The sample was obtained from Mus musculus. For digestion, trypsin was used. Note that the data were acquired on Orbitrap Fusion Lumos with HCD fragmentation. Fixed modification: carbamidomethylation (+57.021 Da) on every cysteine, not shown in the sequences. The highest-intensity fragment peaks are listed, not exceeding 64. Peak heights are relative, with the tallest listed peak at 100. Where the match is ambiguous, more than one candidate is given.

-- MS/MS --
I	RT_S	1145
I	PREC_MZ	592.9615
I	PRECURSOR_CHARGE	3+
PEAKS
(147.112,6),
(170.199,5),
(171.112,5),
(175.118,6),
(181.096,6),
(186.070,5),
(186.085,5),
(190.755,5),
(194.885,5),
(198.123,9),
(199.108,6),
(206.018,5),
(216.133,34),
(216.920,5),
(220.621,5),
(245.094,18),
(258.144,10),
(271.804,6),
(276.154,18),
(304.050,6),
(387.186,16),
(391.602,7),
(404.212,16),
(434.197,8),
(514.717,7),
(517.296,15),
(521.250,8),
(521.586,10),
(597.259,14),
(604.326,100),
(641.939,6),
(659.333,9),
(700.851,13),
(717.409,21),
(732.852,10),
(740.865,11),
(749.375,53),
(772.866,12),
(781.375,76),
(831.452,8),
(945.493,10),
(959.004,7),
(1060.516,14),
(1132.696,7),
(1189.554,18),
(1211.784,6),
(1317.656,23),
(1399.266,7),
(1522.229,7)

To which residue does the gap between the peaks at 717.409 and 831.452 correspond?
A difference of 114.043 is observed; it matches asparagine (N), residue mass 114.043.

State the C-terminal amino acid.
K, lysine.

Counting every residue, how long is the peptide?
The peptide has 15 residues.

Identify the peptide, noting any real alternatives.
{"SKPM(ox)KEDNNLSLQEK": "99%"}

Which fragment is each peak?
147.112 y1
276.154 y2
404.212 y3
517.296 y4
604.326 y5
717.409 y6
831.452 y7
945.493 y8
1060.516 y9
1189.554 y10
1317.656 y11
659.333 y11^2
732.852 y12^2
781.375 y13^2
521.250 y13^3
216.133 b2
258.144 y2-H2O
387.186 y3-NH3
700.851 y12-CH4SO^2
749.375 y13-CH4SO^2
772.866 y13-NH3^2
198.123 b2-H2O
199.108 b2-NH3
245.094 internal-PM(ox)
521.586 y13^3+i